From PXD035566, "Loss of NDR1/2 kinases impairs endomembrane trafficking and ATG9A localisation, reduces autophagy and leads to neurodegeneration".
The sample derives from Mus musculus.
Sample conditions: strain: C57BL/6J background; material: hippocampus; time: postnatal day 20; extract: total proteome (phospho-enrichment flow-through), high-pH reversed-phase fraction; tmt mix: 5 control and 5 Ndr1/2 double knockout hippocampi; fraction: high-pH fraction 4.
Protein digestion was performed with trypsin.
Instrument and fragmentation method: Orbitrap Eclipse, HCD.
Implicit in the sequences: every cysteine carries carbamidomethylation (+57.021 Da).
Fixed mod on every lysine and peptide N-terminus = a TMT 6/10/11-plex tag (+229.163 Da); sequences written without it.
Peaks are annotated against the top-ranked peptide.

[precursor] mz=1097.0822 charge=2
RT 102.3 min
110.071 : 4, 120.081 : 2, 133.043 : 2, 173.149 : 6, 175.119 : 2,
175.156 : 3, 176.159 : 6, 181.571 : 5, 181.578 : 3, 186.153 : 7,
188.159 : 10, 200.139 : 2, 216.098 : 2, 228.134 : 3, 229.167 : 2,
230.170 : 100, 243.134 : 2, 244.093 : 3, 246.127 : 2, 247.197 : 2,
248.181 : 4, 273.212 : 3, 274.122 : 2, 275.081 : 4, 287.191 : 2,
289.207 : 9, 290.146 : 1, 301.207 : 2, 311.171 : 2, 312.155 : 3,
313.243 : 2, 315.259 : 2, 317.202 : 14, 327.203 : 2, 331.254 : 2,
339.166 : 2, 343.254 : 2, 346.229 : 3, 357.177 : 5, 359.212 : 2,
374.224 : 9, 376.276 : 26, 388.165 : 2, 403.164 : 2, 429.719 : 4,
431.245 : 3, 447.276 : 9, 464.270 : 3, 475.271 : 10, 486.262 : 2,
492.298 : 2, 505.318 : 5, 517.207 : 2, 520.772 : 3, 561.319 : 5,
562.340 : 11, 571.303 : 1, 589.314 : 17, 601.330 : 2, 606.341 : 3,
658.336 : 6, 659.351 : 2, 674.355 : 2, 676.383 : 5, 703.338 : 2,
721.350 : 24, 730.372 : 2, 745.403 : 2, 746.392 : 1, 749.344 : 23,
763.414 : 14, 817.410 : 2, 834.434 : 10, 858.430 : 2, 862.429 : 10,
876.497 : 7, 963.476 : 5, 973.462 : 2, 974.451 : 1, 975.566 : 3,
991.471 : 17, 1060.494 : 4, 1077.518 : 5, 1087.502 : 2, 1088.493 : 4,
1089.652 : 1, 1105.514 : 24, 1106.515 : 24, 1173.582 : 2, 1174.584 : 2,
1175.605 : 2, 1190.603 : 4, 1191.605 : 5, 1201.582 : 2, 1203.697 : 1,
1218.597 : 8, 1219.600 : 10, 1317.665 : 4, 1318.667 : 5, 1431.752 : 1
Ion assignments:
m/z 376.276: y_1
m/z 505.318: y_2
m/z 562.340: y_3
m/z 676.383: y_4
m/z 763.414: y_5
m/z 876.497: y_6
m/z 975.566: y_7
m/z 317.202: b_1
m/z 374.224: b_2
m/z 475.271: b_3
m/z 589.314: b_4
m/z 749.344: b_5
m/z 862.429: b_6
m/z 991.471: b_7
m/z 1105.514: b_8
m/z 1218.597: b_9
m/z 1317.665: b_10
m/z 659.351: y_4-NH3
m/z 745.403: y_5-H2O
m/z 746.392: y_5-NH3
m/z 571.303: b_4-H2O
m/z 973.462: b_7-H2O
m/z 974.451: b_7-NH3
m/z 1087.502: b_8-H2O
m/z 1088.493: b_8-NH3
m/z 1201.582: b_9-NH3
m/z 289.207: a_1
m/z 346.229: a_2
m/z 447.276: a_3
m/z 561.319: a_4
m/z 721.350: a_5
m/z 834.434: a_6
m/z 963.476: a_7
m/z 1077.518: a_8
m/z 1190.603: a_9
m/z 200.139: internal-NL-CO
m/z 216.098: internal-TN
m/z 228.134: internal-NL
m/z 243.134: internal-LE
m/z 244.093: internal-EN
m/z 246.127: internal-CL-CO
m/z 274.122: internal-CL
m/z 275.081: internal-NC
m/z 327.203: internal-NLV
m/z 339.166: internal-LEN-H2O
m/z 357.177: internal-LEN
m/z 388.165: internal-NCL
m/z 403.164: internal-CLE
m/z 517.207: internal-NCLE
m/z 133.043: Imm-C(cam)
m/z 230.170: intact tag
m/z 1106.515: b_8 isotope
m/z 1191.605: a_9 isotope
m/z 1219.600: b_9 isotope
m/z 1318.667: b_10 isotope
Peptide matches:
  SGTNCLENLVISNGEK 99%
PTMs: only the fixed ones
Calculated mass: 2192.1513 Da
Bond coverage: 15 of 15
Source protein: Brefeldin A-inhibited guanine nucleotide-exchange protein 2 (Arfgef2, A2A5R2)
Location: 1453-1468